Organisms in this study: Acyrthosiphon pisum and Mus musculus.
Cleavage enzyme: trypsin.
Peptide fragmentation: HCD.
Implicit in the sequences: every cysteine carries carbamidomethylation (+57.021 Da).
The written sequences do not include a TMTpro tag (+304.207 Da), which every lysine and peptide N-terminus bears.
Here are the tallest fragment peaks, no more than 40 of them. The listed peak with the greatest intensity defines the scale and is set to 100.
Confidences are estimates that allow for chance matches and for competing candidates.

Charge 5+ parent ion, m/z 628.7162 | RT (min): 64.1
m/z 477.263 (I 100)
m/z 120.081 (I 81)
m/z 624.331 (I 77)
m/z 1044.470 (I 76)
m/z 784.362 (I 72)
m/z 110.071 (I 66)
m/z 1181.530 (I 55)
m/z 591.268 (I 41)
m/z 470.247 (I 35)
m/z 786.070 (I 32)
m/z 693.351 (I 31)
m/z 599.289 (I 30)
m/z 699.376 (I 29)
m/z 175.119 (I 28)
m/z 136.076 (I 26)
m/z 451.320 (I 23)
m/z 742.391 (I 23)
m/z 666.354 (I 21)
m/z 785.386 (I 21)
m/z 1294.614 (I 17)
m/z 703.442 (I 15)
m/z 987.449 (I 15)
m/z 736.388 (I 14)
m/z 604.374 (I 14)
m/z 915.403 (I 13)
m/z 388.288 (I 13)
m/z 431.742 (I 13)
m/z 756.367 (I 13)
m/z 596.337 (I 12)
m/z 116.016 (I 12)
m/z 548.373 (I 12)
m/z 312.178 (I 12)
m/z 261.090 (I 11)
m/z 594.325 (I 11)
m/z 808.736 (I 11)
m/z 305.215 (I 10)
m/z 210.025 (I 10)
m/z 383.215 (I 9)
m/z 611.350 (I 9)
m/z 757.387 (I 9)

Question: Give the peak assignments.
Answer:
H immonium 110.071
F immonium 120.081
y1 175.119
ME internal 261.090
cleaved tag 305.215
y2 312.178
y3 383.215
y4 470.247
b2 477.263
y11++ 591.268
a3 596.337
y5 599.289
GKN internal 604.374
b3 624.331
y16+++ 666.354
VGKN internal 703.442
y18+++ 742.391
a4 756.367
b4 784.362
y7 785.386
y19+++ 786.070
b5 915.403
y9 987.449
y10 1044.470
y11 1181.530
y12 1294.614

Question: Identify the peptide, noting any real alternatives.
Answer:
1. GDFCMEVGKNVIHGSDSVESAHR (99%)

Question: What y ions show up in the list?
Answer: y1, y2, y3, y4, y5, y7, y9, y10, y11, y12, y16, y18 and y19.

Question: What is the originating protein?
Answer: Nucleoside diphosphate kinase 3 (Nme3, Q9WV85, Mus musculus), residues 123 to 145.

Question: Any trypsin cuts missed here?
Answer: The enzyme failed to cut after K9, giving a count of 1.